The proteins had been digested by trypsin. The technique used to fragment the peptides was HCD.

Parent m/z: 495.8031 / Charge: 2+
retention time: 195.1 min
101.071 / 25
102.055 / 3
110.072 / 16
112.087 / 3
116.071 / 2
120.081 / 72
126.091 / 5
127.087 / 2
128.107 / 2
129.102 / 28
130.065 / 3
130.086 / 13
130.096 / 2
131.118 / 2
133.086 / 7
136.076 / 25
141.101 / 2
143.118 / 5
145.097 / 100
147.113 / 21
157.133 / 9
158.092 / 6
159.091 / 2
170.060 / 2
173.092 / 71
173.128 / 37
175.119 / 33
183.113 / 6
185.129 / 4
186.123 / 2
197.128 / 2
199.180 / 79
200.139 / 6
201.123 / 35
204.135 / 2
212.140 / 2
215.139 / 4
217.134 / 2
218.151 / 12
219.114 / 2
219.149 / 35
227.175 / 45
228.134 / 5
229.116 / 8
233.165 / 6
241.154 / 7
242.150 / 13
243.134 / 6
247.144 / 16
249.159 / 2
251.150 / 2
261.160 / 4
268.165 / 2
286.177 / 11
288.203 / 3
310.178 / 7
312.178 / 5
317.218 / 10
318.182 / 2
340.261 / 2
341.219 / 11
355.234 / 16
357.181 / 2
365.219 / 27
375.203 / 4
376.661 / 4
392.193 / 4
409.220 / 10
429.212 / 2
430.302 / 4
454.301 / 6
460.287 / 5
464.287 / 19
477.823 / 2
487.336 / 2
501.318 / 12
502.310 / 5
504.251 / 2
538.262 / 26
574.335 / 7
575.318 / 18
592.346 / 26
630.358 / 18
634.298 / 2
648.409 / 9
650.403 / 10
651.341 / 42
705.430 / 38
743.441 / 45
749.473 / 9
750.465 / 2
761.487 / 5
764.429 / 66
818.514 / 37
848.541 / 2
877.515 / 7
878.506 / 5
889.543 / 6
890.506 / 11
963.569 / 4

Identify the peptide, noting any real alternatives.
TALLQVFAK
Confidence in the match: confident, 99%
Other contenders: none close

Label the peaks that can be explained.
Q immonium = 101.071 | F immonium = 120.081 | y(1)-H2O = 129.102 | y(1)-NH3 = 130.086 | a(2) = 145.097 | y(1) = 147.113 | b(2) = 173.092 | y(2)-H2O = 200.139 | y(2)-NH3 = 201.123 | y(2) = 218.151 | b(3)-H2O = 268.165 | b(3) = 286.177 | internal-VFA = 318.182 | internal-LQV = 341.219 | internal-LLQ = 355.234 | y(3) = 365.219 | internal-QVF = 375.203 | internal-LLQV = 454.301 | y(4) = 464.287 | y(5)-NH3 = 575.318 | y(5) = 592.346 | y(6) = 705.430 | y(7) = 818.514 | y(8) = 889.543

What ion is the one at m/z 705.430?
Peak at m/z 705.430, assigned y(6): the last 6 residues (LQVFAK), charge 1+.

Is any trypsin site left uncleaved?
None present.